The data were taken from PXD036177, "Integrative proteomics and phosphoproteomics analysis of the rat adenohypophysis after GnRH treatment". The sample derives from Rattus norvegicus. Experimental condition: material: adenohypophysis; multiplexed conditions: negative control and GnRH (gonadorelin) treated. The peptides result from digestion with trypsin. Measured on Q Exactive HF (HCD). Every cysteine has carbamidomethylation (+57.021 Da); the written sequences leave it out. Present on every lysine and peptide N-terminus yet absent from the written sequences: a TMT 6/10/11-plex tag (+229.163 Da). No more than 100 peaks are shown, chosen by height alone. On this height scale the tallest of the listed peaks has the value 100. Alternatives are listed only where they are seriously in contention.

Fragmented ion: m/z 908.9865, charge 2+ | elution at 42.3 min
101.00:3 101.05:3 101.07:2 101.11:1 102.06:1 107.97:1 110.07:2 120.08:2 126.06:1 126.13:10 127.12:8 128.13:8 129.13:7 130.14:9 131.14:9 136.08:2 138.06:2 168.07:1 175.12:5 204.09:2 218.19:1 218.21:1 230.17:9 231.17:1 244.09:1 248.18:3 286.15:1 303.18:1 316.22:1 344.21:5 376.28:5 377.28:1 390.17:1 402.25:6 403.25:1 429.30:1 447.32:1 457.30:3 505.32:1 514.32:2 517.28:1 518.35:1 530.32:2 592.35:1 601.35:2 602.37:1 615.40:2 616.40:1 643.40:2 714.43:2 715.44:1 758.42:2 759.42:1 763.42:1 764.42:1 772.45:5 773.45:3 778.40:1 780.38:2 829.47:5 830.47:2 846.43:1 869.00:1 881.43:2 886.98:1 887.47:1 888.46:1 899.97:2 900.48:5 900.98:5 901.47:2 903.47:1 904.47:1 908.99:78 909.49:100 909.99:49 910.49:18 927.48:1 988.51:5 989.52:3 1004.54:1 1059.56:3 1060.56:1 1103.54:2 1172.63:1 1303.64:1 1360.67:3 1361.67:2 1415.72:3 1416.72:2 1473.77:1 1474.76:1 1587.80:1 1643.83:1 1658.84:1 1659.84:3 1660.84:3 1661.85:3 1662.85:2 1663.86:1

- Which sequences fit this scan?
  NLGSIN[+0.9840]TELQDVQR - 99%

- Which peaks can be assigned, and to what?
  - parent++ 13C, 909.49
- parent++, 908.99
- parent++ 13C2, 909.99
- parent++ 13C3, 910.49
- reporter, 126.13
- intact tag, 230.17
- reporter, 131.14
- reporter, 130.14
- reporter, 128.13
- reporter, 127.12
- reporter, 129.13
- y3+, 402.25
- parent-NH3++ 13C, 900.98
- parent-NH3++, 900.48
- b1+, 344.21
- b6+, 829.47
- y8+, 988.51
- y1+, 175.12
- b2+, 457.30
- y12+, 1360.67
- b11+, 1415.72
- b8+, 1059.56
- y8+ 13C, 989.52
- b6+ 13C, 830.47
- parent-H2O++, 899.97
- y12+ 13C, 1361.67
- parent-NH3++ 13C2, 901.47
- y6+, 758.42
- b11+ 13C, 1416.72
- b4+, 601.35
- y9+, 1103.54
- immonium Q, 101.07
- b3+, 514.32
- b5+, 714.43
- y13+, 1473.77
- y7+, 887.47
- a2+, 429.30
- y13+ 13C, 1474.76
- immonium E, 102.06
- y3+ 13C, 403.25
- a1+, 316.22
- y2-NH3+, 286.15
- y4+, 517.28
- b9+, 1172.63
- b8+ 13C, 1060.56
- y2+, 303.18
- b5+ 13C, 715.44
- y11+, 1303.64
- intact tag 13C, 231.17

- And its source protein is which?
  Vesicle-trafficking protein SEC22b (Sec22b, Q4KM74), residues 134 to 147.

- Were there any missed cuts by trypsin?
  No site was missed.

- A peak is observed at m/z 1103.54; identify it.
  m/z 1103.54 = y9+; the last 9 residues (NTELQDVQR), charge 1+.